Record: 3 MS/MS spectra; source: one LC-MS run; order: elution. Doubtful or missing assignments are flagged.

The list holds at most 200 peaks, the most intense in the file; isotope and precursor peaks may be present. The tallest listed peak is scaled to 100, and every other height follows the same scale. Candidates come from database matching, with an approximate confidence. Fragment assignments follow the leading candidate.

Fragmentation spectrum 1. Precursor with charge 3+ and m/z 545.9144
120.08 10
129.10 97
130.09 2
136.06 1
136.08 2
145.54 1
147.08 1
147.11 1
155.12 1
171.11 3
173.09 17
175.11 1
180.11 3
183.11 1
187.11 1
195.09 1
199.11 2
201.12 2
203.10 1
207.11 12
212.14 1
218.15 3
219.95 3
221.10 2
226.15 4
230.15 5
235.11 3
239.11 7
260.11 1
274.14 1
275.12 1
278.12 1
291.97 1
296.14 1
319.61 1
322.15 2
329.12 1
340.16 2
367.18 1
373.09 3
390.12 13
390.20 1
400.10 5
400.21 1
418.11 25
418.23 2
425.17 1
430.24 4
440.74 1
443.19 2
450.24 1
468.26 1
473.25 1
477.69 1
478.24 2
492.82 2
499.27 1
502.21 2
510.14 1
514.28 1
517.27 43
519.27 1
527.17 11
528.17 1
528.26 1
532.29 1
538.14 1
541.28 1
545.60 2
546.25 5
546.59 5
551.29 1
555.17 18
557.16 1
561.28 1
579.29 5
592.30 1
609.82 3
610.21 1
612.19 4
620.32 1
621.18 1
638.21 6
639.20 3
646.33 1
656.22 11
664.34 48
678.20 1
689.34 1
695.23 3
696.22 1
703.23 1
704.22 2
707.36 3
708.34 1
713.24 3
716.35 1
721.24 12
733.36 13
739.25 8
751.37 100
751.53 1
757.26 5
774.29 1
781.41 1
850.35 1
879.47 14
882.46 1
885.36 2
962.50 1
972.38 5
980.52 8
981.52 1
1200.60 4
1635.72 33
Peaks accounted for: -
Leading candidate: none found
Precursor neutral mass: 1634.721 Da

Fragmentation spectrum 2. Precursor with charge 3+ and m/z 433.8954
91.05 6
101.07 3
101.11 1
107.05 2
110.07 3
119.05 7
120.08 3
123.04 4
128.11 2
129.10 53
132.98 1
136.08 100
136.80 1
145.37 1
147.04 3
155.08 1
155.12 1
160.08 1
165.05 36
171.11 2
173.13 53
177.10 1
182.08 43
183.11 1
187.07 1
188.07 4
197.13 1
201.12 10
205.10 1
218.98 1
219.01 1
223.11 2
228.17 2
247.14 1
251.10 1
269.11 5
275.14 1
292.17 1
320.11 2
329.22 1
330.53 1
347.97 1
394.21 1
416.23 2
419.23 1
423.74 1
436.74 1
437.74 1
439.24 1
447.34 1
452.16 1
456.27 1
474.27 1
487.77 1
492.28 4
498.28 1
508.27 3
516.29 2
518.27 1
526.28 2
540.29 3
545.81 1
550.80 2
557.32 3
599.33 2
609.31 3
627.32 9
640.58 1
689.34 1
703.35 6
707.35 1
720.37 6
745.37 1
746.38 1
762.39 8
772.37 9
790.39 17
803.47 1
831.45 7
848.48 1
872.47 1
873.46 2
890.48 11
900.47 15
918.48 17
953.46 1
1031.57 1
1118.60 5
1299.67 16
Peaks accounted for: y1 +Y = 182.08 | y2 +S = 269.11 | y7 = 707.35 | b2 +TV = 201.12 | b3 +K = 329.22 | b4 +Y = 492.28 | b7^2 +TPR = 423.74 | b10 +GAG = 1031.57 | b10^2 = 516.29 | b11 +S = 1118.60 | y2-H2O = 251.10 | y7-H2O = 689.34 | y8-H2O = 790.39 | y9-H2O = 953.46 | b2-H2O = 183.11 | b4-H2O = 474.27 | b11-H2O^2 = 550.80 | a2 = 173.13 | precursor = 1299.67 | internal VK = 228.17 | internal KY = 292.17 | internal PRGAG = 439.24 | internal YTPR = 518.27 | internal PRGAGS = 526.28 | immonium K = 101.11 | immonium Y = 136.08
Leading candidate: TVKYTPRGAGSY (80%)
Precursor neutral mass: 1298.664 Da

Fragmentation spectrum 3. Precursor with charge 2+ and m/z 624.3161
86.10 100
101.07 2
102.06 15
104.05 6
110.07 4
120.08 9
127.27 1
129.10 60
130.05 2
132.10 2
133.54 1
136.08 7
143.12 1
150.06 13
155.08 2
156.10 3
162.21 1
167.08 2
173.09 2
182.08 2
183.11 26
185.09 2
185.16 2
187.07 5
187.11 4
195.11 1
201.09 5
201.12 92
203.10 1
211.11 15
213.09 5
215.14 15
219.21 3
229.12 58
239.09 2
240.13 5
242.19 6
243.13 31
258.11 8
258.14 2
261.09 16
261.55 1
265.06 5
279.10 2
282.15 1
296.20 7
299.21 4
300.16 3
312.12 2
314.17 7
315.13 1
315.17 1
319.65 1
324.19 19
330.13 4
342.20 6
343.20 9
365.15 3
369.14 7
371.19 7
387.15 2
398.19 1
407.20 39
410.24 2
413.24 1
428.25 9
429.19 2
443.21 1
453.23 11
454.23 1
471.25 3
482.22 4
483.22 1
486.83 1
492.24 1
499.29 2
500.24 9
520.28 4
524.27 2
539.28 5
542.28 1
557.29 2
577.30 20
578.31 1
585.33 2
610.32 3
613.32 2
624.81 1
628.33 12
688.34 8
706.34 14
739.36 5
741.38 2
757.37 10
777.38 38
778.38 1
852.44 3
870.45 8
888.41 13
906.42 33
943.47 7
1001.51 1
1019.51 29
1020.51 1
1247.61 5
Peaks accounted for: -
Leading candidate: no confident match
Precursor neutral mass: 1246.618 Da

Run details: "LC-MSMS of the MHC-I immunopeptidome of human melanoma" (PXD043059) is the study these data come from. The analysed material came from Homo sapiens. Sample preparation did not include digestion with a protease. The experiment used orbitrap as its mass spectrometer.